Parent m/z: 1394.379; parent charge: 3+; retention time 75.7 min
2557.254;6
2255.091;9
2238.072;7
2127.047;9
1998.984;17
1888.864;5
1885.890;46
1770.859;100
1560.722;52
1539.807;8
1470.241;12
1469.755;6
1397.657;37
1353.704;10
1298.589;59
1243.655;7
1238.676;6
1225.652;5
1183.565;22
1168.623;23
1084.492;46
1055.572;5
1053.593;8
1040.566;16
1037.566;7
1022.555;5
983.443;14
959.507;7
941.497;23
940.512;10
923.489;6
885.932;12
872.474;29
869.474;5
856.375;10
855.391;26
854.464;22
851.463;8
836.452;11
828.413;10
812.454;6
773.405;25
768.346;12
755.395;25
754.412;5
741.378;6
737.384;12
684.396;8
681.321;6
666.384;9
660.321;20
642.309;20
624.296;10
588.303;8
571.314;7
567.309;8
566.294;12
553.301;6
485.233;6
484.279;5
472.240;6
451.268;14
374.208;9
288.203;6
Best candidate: STITEGALVSVGQPTALTTVQQLDPIYVDVTQSSDDYLR, almost certain, 99%
Calculated mass: 4180.1063 Da; Matched intensity: 74%; Cleavages seen: 21 of 38; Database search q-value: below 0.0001; Protein's organism: Photorhabdus laumondii; Observed mass: 4180.115 Da; Residues the ladder does not order: S1-A7, V11-Q13, P14-V20, P25-I26, L38-R39
Annotated peaks:
| m/z | ion |
|---|---|
| 288.203 | y2 |
| 451.268 | y3 |
| 566.294 | y4 |
| 681.321 | y5 |
| 768.346 | y6 |
| 855.391 | y7 |
| 983.443 | y8 |
| 1084.492 | y9 |
| 1183.565 | y10 |
| 1298.589 | y11 |
| 1397.657 | y12 |
| 1560.722 | y13 |
| 1770.859 | y15 |
| 885.932 | y15^2 |
| 1885.890 | y16 |
| 1998.984 | y17 |
| 2255.091 | y19 |
| 660.321 | b7 |
| 773.405 | b8 |
| 872.474 | b9 |
| 959.507 | b10 |
| 1243.655 | b13 |
| 2238.072 | y19-NH3 |
| 642.309 | b7-H2O |
| 755.395 | b8-H2O |
| 854.464 | b9-H2O |
| 941.497 | b10-H2O |
| 1040.566 | b11-H2O |
| 1225.652 | b13-H2O |
| 374.208 | int. PIY |
| 484.279 | int. PTALT |
| 485.233 | int. QQLD |
| 588.303 | int. PIYVD |

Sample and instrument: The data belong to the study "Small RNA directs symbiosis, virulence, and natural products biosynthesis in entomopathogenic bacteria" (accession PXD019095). Organism(s): Photorhabdus laumondii. Proteolysis was carried out with trypsin. The measurements were made on Q Exactive.